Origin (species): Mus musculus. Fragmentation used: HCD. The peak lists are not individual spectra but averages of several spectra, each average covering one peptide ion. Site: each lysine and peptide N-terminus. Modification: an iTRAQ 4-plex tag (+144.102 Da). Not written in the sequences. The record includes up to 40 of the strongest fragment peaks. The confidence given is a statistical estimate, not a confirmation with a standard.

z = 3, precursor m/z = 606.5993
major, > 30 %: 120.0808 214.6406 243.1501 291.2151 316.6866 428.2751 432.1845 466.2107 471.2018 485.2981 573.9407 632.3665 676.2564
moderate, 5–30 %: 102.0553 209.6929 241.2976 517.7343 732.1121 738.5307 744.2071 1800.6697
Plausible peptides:
1. GDDEDIS[Phospho]TEFGHK: moderate, 80%
2. GDDEDIST[Phospho]EFGHK: very low, 15%
The peaks do not settle the modification site.
Peak assignments (top candidate): y1+ 291.22, y2+ 428.28, y2++ 214.64, y3+ 485.30, y3++ 243.15, y4+ 632.37, y4++ 316.69, b3+ 432.18, b5+ 676.26, p-H3PO4+++ 573.94, int EFGH 471.20, imm(E) 102.06, imm(F) 120.08